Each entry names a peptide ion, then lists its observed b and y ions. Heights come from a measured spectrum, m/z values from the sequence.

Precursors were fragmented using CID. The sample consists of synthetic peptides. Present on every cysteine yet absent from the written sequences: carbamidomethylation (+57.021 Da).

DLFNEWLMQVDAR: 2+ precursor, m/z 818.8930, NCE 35
246.156 : 1500 = y(2)
361.183 : 3201 = y(3)
376.187 : 400 = b(3)
460.251 : 3401 = y(4)
490.230 : 500 = b(4)
574.282 : 300 = y(9)(2+)
588.310 : 6699 = y(5)
619.272 : 3401 = b(5)
631.303 : 200 = y(10)(2+)
704.838 : 3101 = y(11)(2+)
719.350 : 10000 = y(6)
761.380 : 300 = y(12)(2+)
805.352 : 2500 = b(6)
832.435 : 6699 = y(7)
918.436 : 4700 = b(7)
1018.514 : 7300 = y(8)
1049.476 : 3999 = b(8)
1147.556 : 1899 = y(9)
1177.535 : 2700 = b(9)
1261.599 : 2000 = y(10)
1276.603 : 4500 = b(10)
1391.630 : 1400 = b(11)
1408.668 : 300 = y(11)
1462.667 : 800 = b(12)

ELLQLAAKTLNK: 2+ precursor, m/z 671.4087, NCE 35
243.134 : 1860 = b(2)
261.156 : 1395 = y(2)
356.218 : 1163 = b(3)
373.232 : 233 = y(7)(2+)
374.240 : 698 = y(3)
475.287 : 4187 = y(4)
484.277 : 2325 = b(4)
493.803 : 1395 = y(9)(2+)
550.345 : 5581 = y(10)(2+)
597.361 : 1395 = b(5)
598.356 : 930 = b(11)(2+)
603.382 : 2791 = y(5)
606.887 : 1860 = y(11)(2+)
739.435 : 1628 = b(7)
745.457 : 10000 = y(7)
858.541 : 6743 = y(8)
867.530 : 465 = b(8)
968.578 : 1395 = b(9)
986.599 : 3022 = y(9)
1081.662 : 1395 = b(10)
1099.683 : 1163 = y(10)
1195.704 : 1395 = b(11)

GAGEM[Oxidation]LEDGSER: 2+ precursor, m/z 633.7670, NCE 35
304.162 : 900 = y(2)
315.130 : 800 = b(4)
391.194 : 1100 = y(3)
448.215 : 6099 = y(4)
462.165 : 1600 = b(5)
476.706 : 1600 = y(8)(2+)
541.227 : 800 = y(9)(2+)
563.242 : 9199 = y(5)
569.738 : 6001 = y(10)(2+)
575.249 : 2600 = b(6)
605.256 : 1300 = y(11)(2+)
692.285 : 10000 = y(6)
704.292 : 2700 = b(7)
805.369 : 7798 = y(7)
819.319 : 2600 = b(8)
876.340 : 400 = b(9)
952.404 : 6401 = y(8)
963.372 : 300 = b(10)
1081.447 : 200 = y(9)
1092.415 : 600 = b(11)
1138.468 : 600 = y(10)

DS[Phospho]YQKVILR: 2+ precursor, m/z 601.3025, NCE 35
175.119 : 300 = y(1)
288.203 : 900 = y(2)
378.758 : 100 = y(6)(2+)
401.287 : 1801 = y(3)
460.290 : 2800 = y(7)(2+)
500.355 : 1899 = y(4)
543.789 : 10000 = y(8)(2+)
574.154 : 300 = b(4)
628.450 : 1100 = y(5)
702.249 : 100 = b(5)
756.509 : 600 = y(6)
801.318 : 400 = b(6)
914.402 : 300 = b(7)
1027.486 : 200 = b(8)

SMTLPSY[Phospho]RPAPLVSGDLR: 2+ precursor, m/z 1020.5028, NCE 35
288.203 : 2100 = y(2)
320.127 : 400 = b(3)
403.230 : 100 = y(3)
433.212 : 100 = b(4)
460.251 : 300 = y(4)
530.264 : 200 = b(5)
547.283 : 1300 = y(5)
590.844 : 200 = y(11)(2+)
617.296 : 200 = b(6)
646.352 : 800 = y(6)
697.831 : 300 = b(12)(2+)
712.358 : 200 = y(12)(2+)
747.365 : 200 = b(13)(2+)
755.874 : 1700 = y(13)(2+)
759.436 : 300 = y(7)
804.401 : 10000 = y(14)(2+)
819.391 : 100 = b(15)(2+)
856.489 : 4800 = y(8)
860.943 : 4099 = y(15)(2+)
876.905 : 200 = b(16)(2+)
911.467 : 5098 = y(16)(2+)
927.526 : 400 = y(9)
933.447 : 400 = b(17)(2+)
976.987 : 1000 = y(17)(2+)
1024.579 : 900 = y(10)
1113.480 : 100 = b(9)
1180.680 : 300 = y(11)
1184.517 : 3301 = b(10)
1281.570 : 100 = b(11)
1394.654 : 900 = b(12)
1423.709 : 300 = y(12)
1493.722 : 1801 = b(13)
1510.741 : 1000 = y(13)
1580.754 : 200 = b(14)
1607.794 : 2800 = y(14)
1637.776 : 400 = b(15)
1720.878 : 100 = y(15)
1752.803 : 9702 = b(16)
1865.887 : 700 = b(17)

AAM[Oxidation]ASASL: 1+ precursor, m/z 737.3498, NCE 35
219.134 : 200 = y(2)
290.171 : 600 = y(3)
361.154 : 900 = b(4)
377.203 : 300 = y(4)
448.240 : 2700 = y(5)
519.223 : 10000 = b(6)
595.276 : 1300 = y(6)
606.255 : 9199 = b(7)
666.313 : 400 = y(7)

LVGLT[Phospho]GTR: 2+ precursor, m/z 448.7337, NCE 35
175.119 : 200 = y(1)
213.160 : 2700 = b(2)
270.181 : 300 = b(3)
333.188 : 700 = y(3)
342.657 : 500 = y(6)(2+)
383.265 : 300 = b(4)
392.192 : 1200 = y(7)(2+)
514.202 : 600 = y(4)
564.279 : 100 = b(5)
627.286 : 400 = y(5)
684.308 : 10000 = y(6)
722.348 : 100 = b(7)
783.376 : 300 = y(7)